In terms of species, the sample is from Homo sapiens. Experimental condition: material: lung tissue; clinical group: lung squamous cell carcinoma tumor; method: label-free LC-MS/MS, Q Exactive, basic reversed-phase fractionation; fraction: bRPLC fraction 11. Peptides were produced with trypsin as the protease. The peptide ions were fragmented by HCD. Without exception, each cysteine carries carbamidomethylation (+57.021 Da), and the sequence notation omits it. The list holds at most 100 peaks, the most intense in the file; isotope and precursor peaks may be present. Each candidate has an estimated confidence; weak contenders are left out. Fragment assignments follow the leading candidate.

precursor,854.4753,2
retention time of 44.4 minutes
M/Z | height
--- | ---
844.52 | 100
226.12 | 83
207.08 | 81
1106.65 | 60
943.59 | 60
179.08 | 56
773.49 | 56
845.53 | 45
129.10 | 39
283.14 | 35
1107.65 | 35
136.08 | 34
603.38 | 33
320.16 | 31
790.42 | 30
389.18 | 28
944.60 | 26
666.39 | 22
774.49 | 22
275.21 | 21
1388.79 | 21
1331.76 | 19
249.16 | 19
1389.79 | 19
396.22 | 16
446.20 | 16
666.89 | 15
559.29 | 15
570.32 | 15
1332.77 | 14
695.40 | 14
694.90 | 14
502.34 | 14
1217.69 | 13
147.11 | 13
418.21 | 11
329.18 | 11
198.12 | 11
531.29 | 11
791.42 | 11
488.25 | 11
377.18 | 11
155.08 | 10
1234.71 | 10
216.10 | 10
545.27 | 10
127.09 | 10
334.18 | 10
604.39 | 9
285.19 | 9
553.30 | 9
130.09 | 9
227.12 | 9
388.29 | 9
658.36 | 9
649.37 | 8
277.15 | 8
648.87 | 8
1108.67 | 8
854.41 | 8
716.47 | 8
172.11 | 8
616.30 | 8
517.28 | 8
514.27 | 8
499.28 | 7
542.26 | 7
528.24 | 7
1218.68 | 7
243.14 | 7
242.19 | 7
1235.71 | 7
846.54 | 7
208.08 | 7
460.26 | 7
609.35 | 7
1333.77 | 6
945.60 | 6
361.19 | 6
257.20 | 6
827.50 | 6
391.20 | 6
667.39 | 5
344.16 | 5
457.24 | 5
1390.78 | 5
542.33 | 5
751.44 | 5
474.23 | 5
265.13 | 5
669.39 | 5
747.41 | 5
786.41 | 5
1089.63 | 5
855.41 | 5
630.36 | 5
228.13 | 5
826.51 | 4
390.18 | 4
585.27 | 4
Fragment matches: 127.09 = int GP-CO, 129.10 = y1-H2O, 130.09 = y1-NH3, 136.08 = Y immonium, 147.11 = y1, 155.08 = int GP, 179.08 = a1, 198.12 = int PQ-CO, 207.08 = b1, 208.08 = b1 iso1, 216.10 = int TN, 226.12 = int PQ, 227.12 = int PQ iso1, 228.13 = int NL, 242.19 = int LK, 257.20 = y2-H2O, 275.21 = y2, 283.14 = int GPQ, 320.16 = b2, 329.18 = int ITN, 334.18 = int YVA, 377.18 = b3, 388.29 = y3, 389.18 = int PQY, 390.18 = int PQY iso1, 391.20 = int QYV, 396.22 = int LGPQ, 446.20 = int GPQY, 474.23 = b4, 488.25 = int PQYV, 502.34 = y4, 559.29 = int PQYVA, 585.27 = b5-NH3, 603.38 = y5, 604.39 = y5 iso1, 609.35 = y11-NH3^2, 616.30 = int PQYVAG, 666.39 = y12^2, 666.89 = y12^2 iso1, 667.39 = y12^2 iso2, 694.90 = y13^2, 695.40 = y13^2 iso1, 716.47 = y6, 751.44 = y14^2, 773.49 = y7, 774.49 = y7 iso1, 826.51 = y8-H2O, 827.50 = y8-NH3, 844.52 = y8, 845.53 = y8 iso1, 846.54 = y8 iso2, 943.59 = y9, 944.60 = y9 iso1, 1089.63 = y10-NH3, 1106.65 = y10, 1107.65 = y10 iso1, 1108.67 = y10 iso2, 1217.69 = y11-NH3, 1234.71 = y11, 1235.71 = y11 iso1, 1331.76 = y12, 1332.77 = y12 iso1, 1333.77 = y12 iso2, 1388.79 = y13, 1389.79 = y13 iso1
Assignment: [Carbamyl]-YLGPQYVAGITNLKK (confidence 0.99)
Modifications: carbamylation on the N-terminus
Theoretical neutral mass: 1706.9356 Da
Error: +0.3 ppm
Bond coverage: 14 of 14
From protein: Lactotransferrin (LTF, P02788)
Position in protein: 681-695
Taxon: Homo sapiens
Measured neutral mass: 1706.936 Da
Order not fixed by the main ion series: none